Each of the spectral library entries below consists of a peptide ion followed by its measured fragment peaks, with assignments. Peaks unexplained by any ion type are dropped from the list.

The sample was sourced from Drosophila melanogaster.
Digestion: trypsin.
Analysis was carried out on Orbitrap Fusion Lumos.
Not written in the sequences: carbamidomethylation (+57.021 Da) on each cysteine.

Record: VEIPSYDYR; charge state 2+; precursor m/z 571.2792
136.073 ... 16 (Imm-Y)
201.123 ... 93 (a2+)
229.117 ... 362 (b2+)
338.182 ... 143 (y2+)
342.204 ... 26 (b3+)
400.681 ... 184 (y6++)
457.217 ... 33 (y7++)
616.273 ... 34 (y4+)
703.314 ... 71 (y5+)
800.354 ... 1000 (y6+)
913.436 ... 136 (y7+)
Confidence in the match: firm, 99%

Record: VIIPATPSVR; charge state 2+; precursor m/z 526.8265
169.097 ... 15 (PA internal)
185.164 ... 108 (a2+)
213.159 ... 212 (b2+)
270.146 ... 12 (PAT internal)
326.243 ... 22 (b3+)
458.271 ... 35 (y4+)
559.317 ... 40 (y5+)
630.352 ... 44 (y6+)
709.396 ... 81 (y7-H2O+)
727.407 ... 1000 (y7+)
840.489 ... 182 (y8+)
Confidence in the match: firm, 99%

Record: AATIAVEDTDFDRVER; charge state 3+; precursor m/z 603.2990
171.111 ... 12 (AV internal)
175.118 ... 16 (y1+)
187.143 ... 37 (TI-CO internal)
215.138 ... 14 (TI internal)
226.117 ... 29 (b3-H2O+)
244.128 ... 31 (b3+)
339.202 ... 23 (b4-H2O+)
410.245 ... 12 (b5-H2O+)
559.327 ... 12 (y4+)
821.431 ... 51 (y6+)
1037.499 ... 104 (y8+)
1152.529 ... 58 (y9+)
1281.573 ... 174 (y10+)
1380.642 ... 338 (y11+)
1451.679 ... 1000 (y12+)
1564.761 ... 247 (y13+)
1665.808 ... 182 (y14+)
1718.834 ... 21 (y15-H2O+)
Confidence in the match: firm, 99%